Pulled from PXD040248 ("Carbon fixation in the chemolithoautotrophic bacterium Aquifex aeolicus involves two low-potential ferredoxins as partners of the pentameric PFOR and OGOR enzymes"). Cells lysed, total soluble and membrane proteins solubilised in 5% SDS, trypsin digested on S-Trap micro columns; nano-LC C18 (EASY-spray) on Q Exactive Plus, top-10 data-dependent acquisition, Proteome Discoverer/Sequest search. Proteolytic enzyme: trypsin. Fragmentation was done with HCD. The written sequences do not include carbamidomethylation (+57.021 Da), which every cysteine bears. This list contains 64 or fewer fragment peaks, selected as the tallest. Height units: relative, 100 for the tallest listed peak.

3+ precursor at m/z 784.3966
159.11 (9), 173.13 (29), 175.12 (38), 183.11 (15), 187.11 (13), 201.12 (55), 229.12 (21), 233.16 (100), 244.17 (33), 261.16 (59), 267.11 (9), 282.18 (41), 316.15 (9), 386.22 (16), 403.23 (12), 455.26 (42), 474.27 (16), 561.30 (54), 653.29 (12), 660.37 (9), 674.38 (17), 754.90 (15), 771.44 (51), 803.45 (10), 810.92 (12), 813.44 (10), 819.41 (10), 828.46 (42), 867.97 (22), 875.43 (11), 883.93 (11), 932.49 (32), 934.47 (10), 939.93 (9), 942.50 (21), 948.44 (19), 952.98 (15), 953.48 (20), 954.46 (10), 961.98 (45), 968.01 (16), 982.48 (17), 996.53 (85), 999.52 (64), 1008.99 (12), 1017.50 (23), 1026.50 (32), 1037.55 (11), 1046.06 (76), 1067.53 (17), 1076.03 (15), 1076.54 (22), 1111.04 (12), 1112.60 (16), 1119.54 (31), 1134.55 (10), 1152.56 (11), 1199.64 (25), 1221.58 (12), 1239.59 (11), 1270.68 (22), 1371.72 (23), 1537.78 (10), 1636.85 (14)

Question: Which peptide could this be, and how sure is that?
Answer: LSVEGVEEHTASLGNGPISALDR (secure, 99%)

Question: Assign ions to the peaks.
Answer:
| m/z | ion |
|---|---|
| 159.11 | internal SV-CO |
| 173.13 | a2 |
| 175.12 | y1 |
| 183.11 | b2-H2O |
| 187.11 | internal SV |
| 201.12 | b2 |
| 229.12 | internal VE |
| 267.11 | internal EH |
| 282.18 | b3-H2O |
| 316.15 | internal SVE |
| 386.22 | y7^2 |
| 403.23 | y3 |
| 474.27 | y4 |
| 561.30 | y5 |
| 674.38 | y6 |
| 754.90 | y15^2 |
| 771.44 | y7 |
| 819.41 | y16^2 |
| 828.46 | y8 |
| 875.43 | y17-NH3^2 |
| 883.93 | y17^2 |
| 942.50 | y9 |
| 952.98 | y19-H2O^2 |
| 953.48 | y19-NH3^2 |
| 961.98 | y19^2 |
| 982.48 | y10-NH3 |
| 999.52 | y10 |
| 1017.50 | y20-H2O^2 |
| 1026.50 | y20^2 |
| 1067.53 | y21-NH3^2 |
| 1076.03 | y21^2 |
| 1076.54 | y21^2 isotope |
| 1111.04 | y22-NH3^2 |
| 1112.60 | y11 |
| 1119.54 | y22^2 |
| 1134.55 | b11-H2O |
| 1152.56 | b11 |
| 1199.64 | y12 |
| 1221.58 | b12-H2O |
| 1239.59 | b12 |
| 1270.68 | y13 |
| 1371.72 | y14 |

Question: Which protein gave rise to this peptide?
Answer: (R)-citramalate synthase (cimA, O66682), residues 423 to 445.

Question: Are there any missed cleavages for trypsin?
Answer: Count: 0.

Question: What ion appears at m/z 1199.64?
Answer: The annotation at m/z 1199.64 is y12, which stands for the last 12 residues (SLGNGPISALDR), charge 1+.